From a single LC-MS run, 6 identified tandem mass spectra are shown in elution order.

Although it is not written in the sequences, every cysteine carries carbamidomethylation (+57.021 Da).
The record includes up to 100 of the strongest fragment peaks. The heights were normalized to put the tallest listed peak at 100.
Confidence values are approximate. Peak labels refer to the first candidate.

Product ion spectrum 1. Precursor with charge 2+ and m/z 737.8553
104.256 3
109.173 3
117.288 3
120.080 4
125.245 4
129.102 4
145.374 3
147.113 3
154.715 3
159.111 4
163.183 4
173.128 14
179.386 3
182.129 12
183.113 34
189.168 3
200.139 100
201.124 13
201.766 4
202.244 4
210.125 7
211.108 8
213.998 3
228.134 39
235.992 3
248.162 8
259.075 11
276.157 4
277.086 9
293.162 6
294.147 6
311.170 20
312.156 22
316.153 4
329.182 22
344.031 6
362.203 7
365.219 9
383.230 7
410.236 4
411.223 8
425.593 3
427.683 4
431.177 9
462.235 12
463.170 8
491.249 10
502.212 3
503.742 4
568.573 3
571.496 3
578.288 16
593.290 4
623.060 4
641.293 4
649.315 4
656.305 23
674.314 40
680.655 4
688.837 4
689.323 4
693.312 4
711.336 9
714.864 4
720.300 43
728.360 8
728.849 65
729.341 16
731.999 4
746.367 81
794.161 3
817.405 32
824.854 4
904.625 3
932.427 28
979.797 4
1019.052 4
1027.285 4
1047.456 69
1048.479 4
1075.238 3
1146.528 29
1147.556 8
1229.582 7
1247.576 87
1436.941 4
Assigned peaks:
m/z 147.113: y1 +K
m/z 248.162: y2 +T
m/z 362.203: y3 +N
m/z 491.249: y4 +E
m/z 649.315: y6 +AS
m/z 746.367: y7 +P
m/z 817.405: y8 +A
m/z 932.427: y9 +D
m/z 1047.456: y10 +D
m/z 1146.528: y11 +V
m/z 1247.576: y12 +T
m/z 228.134: b2 +QV
m/z 329.182: b3 +T
m/z 729.341: b7
m/z 129.102: y1-H2O
m/z 728.360: y7-H2O
m/z 210.125: b2-H2O
m/z 211.108: b2-NH3
m/z 311.170: b3-H2O
m/z 312.156: b3-NH3
m/z 410.236: b4-H2O
m/z 411.223: b4-NH3
m/z 711.336: b7-H2O
m/z 200.139: a2
m/z 728.849: p-H2O^2+
m/z 173.128: internal VT-CO
m/z 183.113: internal VT-H2O
m/z 201.124: internal VT
m/z 316.153: internal TVD
m/z 431.177: internal TVDD
Interpretation: QVTVDDAPASENTK
Reliability: 99%
Calculated mass: 1473.6947 Da; Precursor error: +0.9 ppm; Share of listed intensity explained: 68%

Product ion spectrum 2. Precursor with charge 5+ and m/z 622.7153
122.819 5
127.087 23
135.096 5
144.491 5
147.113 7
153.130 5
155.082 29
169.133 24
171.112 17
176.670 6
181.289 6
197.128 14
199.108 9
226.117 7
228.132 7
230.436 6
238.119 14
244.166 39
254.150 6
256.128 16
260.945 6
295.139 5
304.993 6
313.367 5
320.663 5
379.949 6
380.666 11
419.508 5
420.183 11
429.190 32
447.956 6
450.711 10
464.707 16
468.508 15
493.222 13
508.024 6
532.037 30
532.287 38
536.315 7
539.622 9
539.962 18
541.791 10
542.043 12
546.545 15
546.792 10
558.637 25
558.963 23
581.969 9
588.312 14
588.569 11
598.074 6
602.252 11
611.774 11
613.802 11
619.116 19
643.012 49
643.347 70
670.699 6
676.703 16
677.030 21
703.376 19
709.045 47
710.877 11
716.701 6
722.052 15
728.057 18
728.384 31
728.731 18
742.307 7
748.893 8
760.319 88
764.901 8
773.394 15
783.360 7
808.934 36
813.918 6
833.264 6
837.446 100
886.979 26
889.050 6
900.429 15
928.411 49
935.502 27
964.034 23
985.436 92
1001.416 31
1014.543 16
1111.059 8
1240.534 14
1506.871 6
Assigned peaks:
m/z 147.113: y1 +K
m/z 710.877: y15^2+
m/z 808.934: y17^2+ +PV
m/z 539.622: y17^3+
m/z 837.446: y18^2+ +G
m/z 558.637: y18^3+
m/z 886.979: y19^2+ +V
m/z 935.502: y20^2+ +P
m/z 964.034: y21^2+ +G
m/z 643.012: y21^3+
m/z 1014.543: y22^2+ +T
m/z 676.703: y22^3+
m/z 709.045: y23^3+ +P
m/z 728.057: y24^3+ +G
m/z 602.252: b6
m/z 760.319: b8 +TG
m/z 380.666: b8^2+
m/z 429.190: b9^2+ +P
m/z 928.411: b10 +A
m/z 464.707: b10^2+
m/z 985.436: b11 +G
m/z 493.222: b11^2+
m/z 1240.534: b14 +PTG
m/z 742.307: b8-H2O
m/z 420.183: b9-H2O^2+
m/z 611.774: b14-H2O^2+
m/z 900.429: b21-H2O^2+
m/z 619.116: p-H2O^5+
m/z 127.087: internal GP-CO
m/z 155.082: internal GP
m/z 169.133: internal PV-CO
m/z 171.112: internal PT-CO
m/z 197.128: internal PV
m/z 199.108: internal PT
m/z 226.117: internal PQ
m/z 228.132: internal VGA
m/z 238.119: internal TGP-H2O
m/z 254.150: internal GPV
m/z 256.128: internal TGP
m/z 643.347: y21^3+ isotope
Interpretation: SGDRGETGPAGPTGPVGPVGARGPAGPQGPRGDK
Reliability: 90%
Calculated mass: 3108.5449 Da; Precursor error: -1.5 ppm; Share of listed intensity explained: 64%

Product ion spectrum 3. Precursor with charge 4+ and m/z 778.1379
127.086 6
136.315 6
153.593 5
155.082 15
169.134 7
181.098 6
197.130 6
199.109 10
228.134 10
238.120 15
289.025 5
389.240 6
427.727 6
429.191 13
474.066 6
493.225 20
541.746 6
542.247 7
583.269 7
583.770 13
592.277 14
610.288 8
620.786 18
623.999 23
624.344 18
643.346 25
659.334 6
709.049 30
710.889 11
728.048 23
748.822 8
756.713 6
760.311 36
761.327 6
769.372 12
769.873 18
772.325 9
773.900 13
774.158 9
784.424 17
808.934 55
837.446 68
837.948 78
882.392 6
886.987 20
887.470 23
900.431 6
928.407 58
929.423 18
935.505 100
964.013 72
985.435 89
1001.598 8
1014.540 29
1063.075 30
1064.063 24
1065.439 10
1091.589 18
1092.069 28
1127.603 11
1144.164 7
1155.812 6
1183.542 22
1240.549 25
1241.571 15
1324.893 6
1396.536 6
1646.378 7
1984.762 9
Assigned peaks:
m/z 427.727: y8^2+
m/z 808.934: y17^2+
m/z 837.446: y18^2+ +G
m/z 886.987: y19^2+ +V
m/z 935.505: y20^2+ +P
m/z 623.999: y20^3+
m/z 964.013: y21^2+ +G
m/z 1014.540: y22^2+ +T
m/z 1063.075: y23^2+ +P
m/z 709.049: y23^3+
m/z 1091.589: y24^2+ +G
m/z 728.048: y24^3+
m/z 760.311: b8
m/z 429.191: b9^2+ +P
m/z 928.407: b10 +A
m/z 985.435: b11 +G
m/z 493.225: b11^2+
m/z 541.746: b12^2+ +P
m/z 1183.542: b13 +T
m/z 592.277: b13^2+
m/z 1240.549: b14 +G
m/z 620.786: b14^2+
m/z 1065.439: b12-NH3
m/z 583.269: b13-H2O^2+
m/z 900.431: b21-H2O^2+
m/z 773.900: p-NH3^4+
m/z 127.086: internal GP-CO
m/z 155.082: internal GP
m/z 169.134: internal PV-CO
m/z 181.098: internal PT-H2O
m/z 197.130: internal PV
m/z 199.109: internal PT
m/z 228.134: internal VGA
m/z 542.247: b12^2+ isotope
m/z 774.158: p-NH3^4+ isotope
m/z 837.948: y18^2+ isotope
Interpretation: SGDRGETGPAGPTGPVGPVGARGPAGPQGPRGDK
Reliability: 90%
Calculated mass: 3108.5449 Da; Precursor error: -7.2 ppm; Share of listed intensity explained: 72%

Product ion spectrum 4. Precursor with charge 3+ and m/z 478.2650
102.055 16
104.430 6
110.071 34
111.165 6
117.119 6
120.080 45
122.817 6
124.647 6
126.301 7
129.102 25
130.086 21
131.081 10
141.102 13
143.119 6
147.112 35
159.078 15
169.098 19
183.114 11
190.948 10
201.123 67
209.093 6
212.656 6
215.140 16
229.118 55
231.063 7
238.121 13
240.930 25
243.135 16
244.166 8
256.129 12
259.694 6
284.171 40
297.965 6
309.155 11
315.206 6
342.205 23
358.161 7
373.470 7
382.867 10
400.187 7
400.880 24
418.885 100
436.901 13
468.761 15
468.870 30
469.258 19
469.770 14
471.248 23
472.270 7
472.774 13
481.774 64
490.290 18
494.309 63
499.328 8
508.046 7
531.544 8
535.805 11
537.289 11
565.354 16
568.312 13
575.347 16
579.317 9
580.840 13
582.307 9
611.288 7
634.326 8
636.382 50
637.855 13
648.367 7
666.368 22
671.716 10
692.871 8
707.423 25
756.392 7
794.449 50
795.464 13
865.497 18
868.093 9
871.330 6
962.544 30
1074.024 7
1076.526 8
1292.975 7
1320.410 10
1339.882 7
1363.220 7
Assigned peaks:
m/z 147.112: y1 +K
m/z 284.171: y2 +H
m/z 494.309: y4 +PL
m/z 565.354: y5 +A
m/z 636.382: y6 +A
m/z 707.423: y7 +A
m/z 794.449: y8 +S
m/z 865.497: y9 +A
m/z 962.544: y10 +P
m/z 481.774: y10^2+
m/z 229.118: b2 +LD
m/z 342.205: b3 +L
m/z 471.248: b4 +E
m/z 129.102: y1-H2O
m/z 130.086: y1-NH3
m/z 472.774: y10-H2O^2+
m/z 537.289: y11-H2O^2+
m/z 201.123: a2
m/z 472.270: p-H2O^3+
m/z 131.081: internal AS-CO
m/z 141.102: internal PA-CO
m/z 159.078: internal AS
m/z 169.098: internal PA
m/z 215.140: internal LE-CO
m/z 238.121: internal PAS-H2O
m/z 243.135: internal LE
m/z 256.129: internal PAS
m/z 358.161: internal DLE
m/z 102.055: immonium E
m/z 110.071: immonium H
Interpretation: LDLEPASAAAPLHK
Reliability: 99%
Calculated mass: 1431.7722 Da; Precursor error: +0.7 ppm; Share of listed intensity explained: 54%

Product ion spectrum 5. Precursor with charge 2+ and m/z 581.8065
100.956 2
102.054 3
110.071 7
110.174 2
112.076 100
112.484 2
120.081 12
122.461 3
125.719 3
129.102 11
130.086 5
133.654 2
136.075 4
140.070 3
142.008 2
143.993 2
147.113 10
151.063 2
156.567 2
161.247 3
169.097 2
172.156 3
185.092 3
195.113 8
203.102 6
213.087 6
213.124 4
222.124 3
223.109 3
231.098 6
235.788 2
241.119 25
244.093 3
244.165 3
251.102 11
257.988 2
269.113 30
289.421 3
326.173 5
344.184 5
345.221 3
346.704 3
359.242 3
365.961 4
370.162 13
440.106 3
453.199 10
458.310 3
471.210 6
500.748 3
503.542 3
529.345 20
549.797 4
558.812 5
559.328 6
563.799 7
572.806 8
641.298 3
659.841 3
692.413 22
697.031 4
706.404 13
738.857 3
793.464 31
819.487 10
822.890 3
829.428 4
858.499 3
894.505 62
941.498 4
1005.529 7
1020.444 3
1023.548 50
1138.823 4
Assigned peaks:
m/z 359.242: y3 +RLA
m/z 458.310: y4 +V
m/z 529.345: y5 +A
m/z 692.413: y6 +Y
m/z 346.704: y6^2+
m/z 793.464: y7 +T
m/z 894.505: y8 +T
m/z 1023.548: y9 +E
m/z 140.070: b1 +(ac)-P
m/z 269.113: b2 +E
m/z 370.162: b3 +T
m/z 471.210: b4 +T
m/z 1005.529: y9-H2O
m/z 251.102: b2-H2O
m/z 453.199: b4-H2O
m/z 112.076: a1
m/z 241.119: a2
m/z 572.806: p-H2O^2+
m/z 185.092: internal TT-H2O
m/z 203.102: internal TT
m/z 213.087: internal ET-H2O
m/z 231.098: internal ET
m/z 102.054: immonium E
m/z 136.075: immonium Y
Interpretation: (ac)-PETTYAVRLA
Reliability: 99%
Calculated mass: 1161.6030 Da; Precursor error: -3.9 ppm; Share of listed intensity explained: 67%

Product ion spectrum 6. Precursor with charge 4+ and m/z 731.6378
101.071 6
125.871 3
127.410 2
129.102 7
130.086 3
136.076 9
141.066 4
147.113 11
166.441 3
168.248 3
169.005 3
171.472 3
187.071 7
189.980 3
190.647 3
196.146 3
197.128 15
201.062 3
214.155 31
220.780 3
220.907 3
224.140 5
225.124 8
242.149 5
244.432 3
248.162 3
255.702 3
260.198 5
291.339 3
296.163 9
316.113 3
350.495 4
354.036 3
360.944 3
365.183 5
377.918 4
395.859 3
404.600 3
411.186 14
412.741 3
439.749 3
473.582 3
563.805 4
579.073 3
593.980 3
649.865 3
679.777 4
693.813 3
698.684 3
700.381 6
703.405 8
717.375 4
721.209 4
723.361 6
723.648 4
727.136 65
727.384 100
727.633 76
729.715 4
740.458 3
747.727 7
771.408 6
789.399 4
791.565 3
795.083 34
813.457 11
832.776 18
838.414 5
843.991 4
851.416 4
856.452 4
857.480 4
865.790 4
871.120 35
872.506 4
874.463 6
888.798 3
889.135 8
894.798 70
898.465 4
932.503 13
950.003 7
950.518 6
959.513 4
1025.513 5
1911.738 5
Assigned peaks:
m/z 147.113: y1 +K
m/z 260.198: y2 +L
m/z 703.405: y6
m/z 813.457: y15^2+
m/z 950.003: y18^2+ +GES
m/z 747.727: y21^3+ +RGE
m/z 771.408: y22^3+ +A
m/z 795.083: y23^3+ +A
m/z 832.776: y24^3+ +L
m/z 871.120: y25^3+ +D
m/z 894.798: y26^3+ +A
m/z 932.503: y27^3+ +L
m/z 242.149: b2 +QL
m/z 888.798: b26^3+
m/z 129.102: y1-H2O
m/z 130.086: y1-NH3
m/z 224.140: b2-H2O
m/z 225.124: b2-NH3
m/z 296.163: b3-NH3
m/z 411.186: b4-NH3
m/z 439.749: b9-H2O^2+
m/z 101.071: a1
m/z 214.155: a2
m/z 727.136: p-H2O^4+
m/z 727.384: p-NH3^4+
m/z 187.071: internal AD
m/z 316.113: internal EGE
m/z 727.633: p-NH3^4+ isotope
m/z 889.135: b26^3+ isotope
Interpretation: QLADLAARGEGESPQARALASQLQDSLK
Reliability: 90%
Calculated mass: 2922.5159 Da; Precursor error: +2.1 ppm; Share of listed intensity explained: 72%

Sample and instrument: Source species: Homo sapiens. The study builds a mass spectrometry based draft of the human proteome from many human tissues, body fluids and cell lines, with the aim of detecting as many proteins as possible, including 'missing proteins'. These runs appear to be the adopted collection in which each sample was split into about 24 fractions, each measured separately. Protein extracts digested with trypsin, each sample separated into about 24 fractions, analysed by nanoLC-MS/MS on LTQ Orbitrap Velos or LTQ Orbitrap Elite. Fragmented using HCD.